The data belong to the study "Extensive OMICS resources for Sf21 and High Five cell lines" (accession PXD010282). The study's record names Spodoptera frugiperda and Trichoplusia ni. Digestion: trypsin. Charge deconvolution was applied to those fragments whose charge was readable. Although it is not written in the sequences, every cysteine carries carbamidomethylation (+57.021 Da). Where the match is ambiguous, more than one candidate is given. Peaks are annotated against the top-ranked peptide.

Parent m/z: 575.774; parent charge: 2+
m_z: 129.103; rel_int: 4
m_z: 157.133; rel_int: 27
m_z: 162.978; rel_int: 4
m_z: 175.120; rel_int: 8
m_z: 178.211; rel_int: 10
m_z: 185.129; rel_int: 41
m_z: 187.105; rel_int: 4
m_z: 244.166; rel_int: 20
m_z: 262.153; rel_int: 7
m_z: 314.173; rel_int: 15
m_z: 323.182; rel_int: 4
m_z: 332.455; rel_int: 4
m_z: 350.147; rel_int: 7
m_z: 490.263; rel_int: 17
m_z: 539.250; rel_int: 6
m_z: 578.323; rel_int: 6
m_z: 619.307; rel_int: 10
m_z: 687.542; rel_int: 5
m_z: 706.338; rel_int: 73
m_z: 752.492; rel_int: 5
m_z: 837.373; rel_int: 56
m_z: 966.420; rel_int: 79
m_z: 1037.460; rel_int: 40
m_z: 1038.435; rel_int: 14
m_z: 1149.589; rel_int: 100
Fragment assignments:
y8	966.420
y6	706.338
y7	837.373
b2	185.129
y9	1037.460
a2	157.133
y4	490.263
b3	314.173
y5	619.307
y1	175.120
y2	262.153
Possible sequences:
  LAEMSEEVSR 0.99
Elemental formula: C46H79N13O19S
Calculated mass: 1149.5336 Da
Cleavages seen: 8 of 9
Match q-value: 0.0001
Observed mass: 1149.533 Da